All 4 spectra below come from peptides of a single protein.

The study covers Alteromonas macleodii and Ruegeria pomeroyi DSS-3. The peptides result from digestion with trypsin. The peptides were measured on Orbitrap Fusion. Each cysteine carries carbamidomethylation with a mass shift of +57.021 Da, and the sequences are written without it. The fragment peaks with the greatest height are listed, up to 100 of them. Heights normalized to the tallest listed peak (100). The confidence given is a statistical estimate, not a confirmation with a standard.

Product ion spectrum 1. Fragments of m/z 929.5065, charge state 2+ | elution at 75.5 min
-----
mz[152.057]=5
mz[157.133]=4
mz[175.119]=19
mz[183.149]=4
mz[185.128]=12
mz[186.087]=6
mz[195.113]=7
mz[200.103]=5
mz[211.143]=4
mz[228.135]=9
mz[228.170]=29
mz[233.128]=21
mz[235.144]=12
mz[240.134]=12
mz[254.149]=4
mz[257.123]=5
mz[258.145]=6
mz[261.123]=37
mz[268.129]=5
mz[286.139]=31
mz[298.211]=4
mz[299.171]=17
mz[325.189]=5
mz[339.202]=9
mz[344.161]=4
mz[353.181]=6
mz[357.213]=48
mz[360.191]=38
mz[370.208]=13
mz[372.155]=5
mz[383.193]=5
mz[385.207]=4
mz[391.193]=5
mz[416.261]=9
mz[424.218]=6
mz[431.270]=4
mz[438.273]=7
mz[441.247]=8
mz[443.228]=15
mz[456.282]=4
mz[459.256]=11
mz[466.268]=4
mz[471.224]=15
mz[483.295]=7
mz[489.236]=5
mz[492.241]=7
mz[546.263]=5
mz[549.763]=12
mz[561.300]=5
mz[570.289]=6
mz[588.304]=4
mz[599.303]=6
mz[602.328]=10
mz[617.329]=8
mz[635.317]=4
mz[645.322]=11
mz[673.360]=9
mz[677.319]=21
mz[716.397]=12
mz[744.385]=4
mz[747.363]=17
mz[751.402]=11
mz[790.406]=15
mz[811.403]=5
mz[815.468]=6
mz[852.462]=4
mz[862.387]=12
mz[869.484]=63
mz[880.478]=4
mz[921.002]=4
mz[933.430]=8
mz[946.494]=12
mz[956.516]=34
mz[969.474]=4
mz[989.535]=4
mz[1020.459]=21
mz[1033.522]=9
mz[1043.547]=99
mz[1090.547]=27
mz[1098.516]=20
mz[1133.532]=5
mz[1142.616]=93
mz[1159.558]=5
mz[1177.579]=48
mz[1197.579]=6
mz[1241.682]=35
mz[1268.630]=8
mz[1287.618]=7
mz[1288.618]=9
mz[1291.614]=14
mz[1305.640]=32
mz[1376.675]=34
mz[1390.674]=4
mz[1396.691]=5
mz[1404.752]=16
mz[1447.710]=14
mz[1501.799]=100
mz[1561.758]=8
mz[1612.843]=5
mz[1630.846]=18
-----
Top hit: VKEPYVVSSPVAGELQR
Assignment confidence: confident, 99%
Interpreted peaks:
mz,ion
175.119,y1
211.143,b2-NH3
228.135,internal VAG
228.170,b2
233.128,internal PY-CO
240.134,internal KE-H2O
258.145,internal KE
261.123,internal PY
325.189,internal PVAG
339.202,b3-H2O
357.213,b3
360.191,internal PYV
416.261,y3
489.236,internal EPYV
602.328,y5
617.329,b5
673.360,y6
716.397,b6
751.402,y14++
815.468,b7
852.462,y8-NH3
869.484,y8
956.516,y9
989.535,b9
1043.547,y10
1142.616,y11
1241.682,y12
1404.752,y13
1501.799,y14
1612.843,y15-H2O
1630.846,y15

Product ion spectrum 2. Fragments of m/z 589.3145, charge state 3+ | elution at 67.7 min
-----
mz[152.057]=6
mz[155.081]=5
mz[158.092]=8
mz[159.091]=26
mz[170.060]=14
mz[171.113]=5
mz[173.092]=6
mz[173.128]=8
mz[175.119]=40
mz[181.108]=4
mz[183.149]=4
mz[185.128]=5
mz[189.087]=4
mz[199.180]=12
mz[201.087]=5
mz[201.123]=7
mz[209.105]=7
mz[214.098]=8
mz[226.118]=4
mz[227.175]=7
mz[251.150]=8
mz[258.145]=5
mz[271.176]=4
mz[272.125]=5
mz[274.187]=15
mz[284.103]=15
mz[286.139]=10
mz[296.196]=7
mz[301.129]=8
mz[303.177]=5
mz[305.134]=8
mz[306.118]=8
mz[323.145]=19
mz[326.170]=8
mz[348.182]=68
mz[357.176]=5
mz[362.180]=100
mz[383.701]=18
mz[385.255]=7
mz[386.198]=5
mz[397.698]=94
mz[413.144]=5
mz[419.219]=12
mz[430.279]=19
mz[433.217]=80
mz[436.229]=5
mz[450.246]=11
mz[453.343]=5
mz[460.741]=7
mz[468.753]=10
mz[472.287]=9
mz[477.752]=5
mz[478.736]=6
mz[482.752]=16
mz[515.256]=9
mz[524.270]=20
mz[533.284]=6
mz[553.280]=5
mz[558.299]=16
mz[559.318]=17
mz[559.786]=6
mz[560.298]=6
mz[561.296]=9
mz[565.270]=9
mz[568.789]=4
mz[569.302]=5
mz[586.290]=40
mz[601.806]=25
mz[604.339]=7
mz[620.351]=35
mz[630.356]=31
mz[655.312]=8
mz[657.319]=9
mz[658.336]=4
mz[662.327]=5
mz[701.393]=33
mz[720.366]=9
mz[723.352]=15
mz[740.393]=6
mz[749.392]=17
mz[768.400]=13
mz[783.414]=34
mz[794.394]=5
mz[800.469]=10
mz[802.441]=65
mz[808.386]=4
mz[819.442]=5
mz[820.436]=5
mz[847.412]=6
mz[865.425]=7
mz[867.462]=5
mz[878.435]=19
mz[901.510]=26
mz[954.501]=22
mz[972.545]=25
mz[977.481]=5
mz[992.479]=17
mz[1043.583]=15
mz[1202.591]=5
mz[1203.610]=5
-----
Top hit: TREQAHAAVTAAEAALR
Assignment confidence: confident, 99%
Interpreted peaks:
mz,ion
155.081,internal TA-H2O
158.092,y1-NH3
171.113,internal AV
173.092,internal TA
173.128,internal VT-CO
175.119,y1
181.108,internal AH-CO
185.128,internal AL
201.087,internal AE
201.123,internal VT
209.105,internal AH
271.176,y2-NH3
272.125,internal AAE
362.180,b6++
397.698,b7++
430.279,y4
433.217,b8++
482.752,b9++
515.256,b4
524.270,b10-H2O++
558.299,a5
559.318,y5
559.786,b11-H2O++
568.789,b11++
586.290,b5
630.356,y6
701.393,y7
723.352,b6
794.394,b7
802.441,y8
847.412,b8-H2O
865.425,b8
901.510,y9
972.545,y10
1043.583,y11
Probable co-eluting peptide: WNEYNSPLR (2+), giving b2 301.129, y3 385.255, y4 472.287, y6 749.392, y7 878.435, y8 992.479

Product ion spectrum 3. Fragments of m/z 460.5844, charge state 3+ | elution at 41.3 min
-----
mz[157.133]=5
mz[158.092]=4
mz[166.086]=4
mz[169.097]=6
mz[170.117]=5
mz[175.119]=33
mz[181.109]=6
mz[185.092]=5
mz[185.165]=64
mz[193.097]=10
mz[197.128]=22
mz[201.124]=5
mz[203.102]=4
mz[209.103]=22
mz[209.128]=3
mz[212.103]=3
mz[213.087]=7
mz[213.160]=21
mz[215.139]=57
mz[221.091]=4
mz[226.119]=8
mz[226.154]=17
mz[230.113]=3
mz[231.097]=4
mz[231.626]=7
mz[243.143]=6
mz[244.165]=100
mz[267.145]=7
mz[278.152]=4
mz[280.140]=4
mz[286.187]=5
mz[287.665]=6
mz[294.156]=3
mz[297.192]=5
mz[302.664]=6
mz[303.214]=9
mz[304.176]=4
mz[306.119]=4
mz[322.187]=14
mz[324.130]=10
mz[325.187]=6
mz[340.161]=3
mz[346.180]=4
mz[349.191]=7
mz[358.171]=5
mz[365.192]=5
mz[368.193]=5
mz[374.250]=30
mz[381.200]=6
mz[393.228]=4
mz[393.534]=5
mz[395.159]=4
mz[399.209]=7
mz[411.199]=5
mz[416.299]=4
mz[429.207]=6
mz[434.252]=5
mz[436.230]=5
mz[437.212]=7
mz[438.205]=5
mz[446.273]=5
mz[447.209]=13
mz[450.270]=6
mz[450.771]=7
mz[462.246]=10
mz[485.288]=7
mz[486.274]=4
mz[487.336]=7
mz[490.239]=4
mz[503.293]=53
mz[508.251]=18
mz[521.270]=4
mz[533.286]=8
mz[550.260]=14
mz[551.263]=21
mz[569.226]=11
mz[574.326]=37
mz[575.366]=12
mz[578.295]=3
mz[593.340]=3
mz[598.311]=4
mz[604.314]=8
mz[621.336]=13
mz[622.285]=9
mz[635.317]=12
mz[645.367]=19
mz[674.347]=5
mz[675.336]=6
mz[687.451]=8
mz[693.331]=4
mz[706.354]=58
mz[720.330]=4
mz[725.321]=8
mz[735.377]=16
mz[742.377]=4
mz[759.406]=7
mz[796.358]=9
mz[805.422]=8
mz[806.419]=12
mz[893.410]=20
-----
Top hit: LAHADLNAAEAKR
Assignment confidence: confident, 99%
Interpreted peaks:
mz,ion
157.133,a2
158.092,y1-NH3
175.119,y1
243.143,y4-H2O++
280.140,internal AHA
286.187,y2-NH3
287.665,y5++
303.214,y2
304.176,b3-H2O
322.187,b3
324.130,internal HAD
368.193,b7++
374.250,y3
393.228,b4
399.209,y11+++
437.212,internal HADL
490.239,b5-H2O
503.293,y4
508.251,b5
521.270,y10-NH3++
574.326,y5
593.340,a6
598.311,y11++
621.336,b6
645.367,y6
735.377,b7
742.377,y7-NH3
759.406,y7
806.419,b8
Probable co-eluting peptide: LVAGTQAMK (2+), giving b2 213.160, y2 278.152, y3 349.191, y5 578.295, y6 635.317, y7 706.354, y8 805.422

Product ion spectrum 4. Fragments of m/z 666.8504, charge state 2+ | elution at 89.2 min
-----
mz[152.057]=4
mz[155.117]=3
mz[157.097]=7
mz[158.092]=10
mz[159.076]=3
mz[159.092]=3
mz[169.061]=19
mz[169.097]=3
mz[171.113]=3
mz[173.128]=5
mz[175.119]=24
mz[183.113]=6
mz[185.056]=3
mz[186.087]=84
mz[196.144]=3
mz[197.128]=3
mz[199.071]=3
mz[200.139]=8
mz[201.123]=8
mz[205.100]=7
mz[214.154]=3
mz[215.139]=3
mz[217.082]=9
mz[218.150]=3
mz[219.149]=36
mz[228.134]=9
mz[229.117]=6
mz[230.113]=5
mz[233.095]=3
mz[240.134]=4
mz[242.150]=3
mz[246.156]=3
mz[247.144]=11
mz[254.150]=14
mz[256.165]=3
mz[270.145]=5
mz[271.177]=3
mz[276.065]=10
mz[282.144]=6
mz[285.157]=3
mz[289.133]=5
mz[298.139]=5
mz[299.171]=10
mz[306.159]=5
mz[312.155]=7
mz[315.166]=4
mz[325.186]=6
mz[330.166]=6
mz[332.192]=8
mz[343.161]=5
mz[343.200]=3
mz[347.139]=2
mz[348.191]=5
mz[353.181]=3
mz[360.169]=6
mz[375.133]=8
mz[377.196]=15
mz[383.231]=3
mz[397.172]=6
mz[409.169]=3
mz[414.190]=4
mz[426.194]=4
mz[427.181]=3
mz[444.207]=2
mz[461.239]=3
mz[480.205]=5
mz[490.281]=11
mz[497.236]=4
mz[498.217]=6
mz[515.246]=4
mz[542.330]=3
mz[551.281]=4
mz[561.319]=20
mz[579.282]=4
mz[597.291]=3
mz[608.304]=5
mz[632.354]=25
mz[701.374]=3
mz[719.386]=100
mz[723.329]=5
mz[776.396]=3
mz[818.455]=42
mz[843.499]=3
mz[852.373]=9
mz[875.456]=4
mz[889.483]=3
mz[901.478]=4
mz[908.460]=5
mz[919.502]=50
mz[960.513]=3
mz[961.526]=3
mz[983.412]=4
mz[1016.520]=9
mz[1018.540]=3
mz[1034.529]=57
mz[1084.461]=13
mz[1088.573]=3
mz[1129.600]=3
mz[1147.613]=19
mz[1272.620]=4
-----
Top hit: ANLDTVSAAIAMR
Assignment confidence: confident, 99%
Interpreted peaks:
mz,ion
158.092,a2
159.076,internal SA
169.061,b2-NH3
173.128,internal TV-CO
175.119,y1
183.113,internal TV-H2O
186.087,b2
199.071,internal DT-H2O
200.139,internal NL-CO
201.123,internal TV
217.082,internal DT
228.134,internal NL
229.117,internal LD
230.113,internal SAA
256.165,internal AAI
271.177,a3
282.144,b3-NH3
289.133,y2-NH3
299.171,b3
306.159,y2
312.155,internal LDT-H2O
330.166,internal LDT
343.161,internal NLD
343.200,internal SAAI
360.169,y3-NH3
377.196,y3
397.172,b4-NH3
444.207,internal NLDT
490.281,y4
497.236,b5-H2O
498.217,b5-NH3
515.246,b5
561.319,y5
597.291,b6-NH3
632.354,y6
701.374,y7-H2O
719.386,y7
818.455,y8
919.502,y9
1016.520,y10-H2O
1034.529,y10
1129.600,y11-H2O
1147.613,y11

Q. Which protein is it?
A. Efflux transporter, RND family, MFP subunit (SPO1497, Q5LTB7, Ruegeria pomeroyi).

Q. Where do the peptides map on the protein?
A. VKEPYVVSSPVAGELQR (60-76), TREQAHAAVTAAEAALR (107-123), LAHADLNAAEAKR (124-136), ANLDTVSAAIAMR (172-184).

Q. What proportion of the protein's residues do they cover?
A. Of 416 residues, they cover 60 (14%).